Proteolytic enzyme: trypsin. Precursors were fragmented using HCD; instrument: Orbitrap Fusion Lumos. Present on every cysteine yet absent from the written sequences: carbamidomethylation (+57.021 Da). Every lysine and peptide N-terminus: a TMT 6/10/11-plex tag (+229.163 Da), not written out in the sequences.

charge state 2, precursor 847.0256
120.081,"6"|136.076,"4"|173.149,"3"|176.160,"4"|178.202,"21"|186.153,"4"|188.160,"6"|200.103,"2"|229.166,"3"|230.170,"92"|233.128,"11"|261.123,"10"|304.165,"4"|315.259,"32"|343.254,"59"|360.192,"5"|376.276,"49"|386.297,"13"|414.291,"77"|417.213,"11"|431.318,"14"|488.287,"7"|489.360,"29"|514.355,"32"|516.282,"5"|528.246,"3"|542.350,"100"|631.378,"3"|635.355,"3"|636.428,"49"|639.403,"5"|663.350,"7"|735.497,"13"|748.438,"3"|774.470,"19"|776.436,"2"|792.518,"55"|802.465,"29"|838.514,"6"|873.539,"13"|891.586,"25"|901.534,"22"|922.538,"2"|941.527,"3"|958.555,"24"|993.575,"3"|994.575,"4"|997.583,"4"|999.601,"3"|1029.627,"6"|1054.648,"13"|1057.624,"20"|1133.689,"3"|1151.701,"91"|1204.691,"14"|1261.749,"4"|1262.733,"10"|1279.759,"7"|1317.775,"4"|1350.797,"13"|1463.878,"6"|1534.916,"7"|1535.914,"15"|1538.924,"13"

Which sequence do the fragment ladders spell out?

With a charge of 2+, the precursor at m/z 847.0256 amounts to 1692.037 Da as a neutral molecule.

y series (read from the C-terminus; start 19.018, water plus a proton):
y1 376.276: +357.258 = K(+229.16)
y2 489.360: +113.084 = L/I
y3 636.428: +147.068 = F
y4 735.497: +99.069 = V
y5 792.518: +57.021 = G
y6 891.586: +99.068 = V
y7 1054.648: +163.062 = Y
y8 1151.701: +97.053 = P
y9 1279.759: +128.058 = Q
y10 1350.797: +71.038 = A
From the final y ion to the whole peptide (MH+): 342.25 = L/I with the terminal +229.16

b series, read from the N-terminus, starting from a proton (1.007):
b1 343.254: +342.247 = L/I with the terminal +229.16
b2 414.291: +71.037 = A
b3 542.350: +128.059 = Q
b4 639.403: +97.053 = P
b5 802.465: +163.062 = Y
b6 901.534: +99.069 = V
b7 958.555: +57.021 = G
b8 1057.624: +99.069 = V
b9 1204.691: +147.067 = F
b10 1317.775: +113.084 = L/I
Delta (MH+ - H2O - last b): 357.26 = K(+229.16)

LAQPYVGVFLK, calculated mass 1692.038 Da, is the peptide that was matched. The masses do not tell L from I, so that choice is not read from the ladders.

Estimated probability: 0.99
Peak annotations: b3 542.350 | cleaved tag 230.170 | y8 1151.701 | b2 414.291 | b1 343.254 | y5 792.518 | y3 636.428 | y1 376.276 | a3 514.355 | a1 315.259 | y2 489.360 | b5 802.465 | y6 891.586 | b7 958.555 | b6 901.534 | b8 1057.624 | a5 774.470 | b9 1204.691 | y7 1054.648 | y4 735.497 | y10 1350.797 | a2 386.297 | a6 873.539 | internal-PYVG 417.213 | internal-PY-CO 233.128 | y9-NH3 1262.733 | internal-PY 261.123 | y9 1279.759 | internal-PYVGVF 663.350 | precursor-NH3++ 838.514 | F immonium 120.081 | a8 1029.627 | b4 639.403 | internal-PYV 360.192 | internal-PYVGV 516.282 | b10 1317.775 | Y immonium 136.076 | internal-GVF 304.165 | b7-NH3 941.527 | internal-AQ 200.103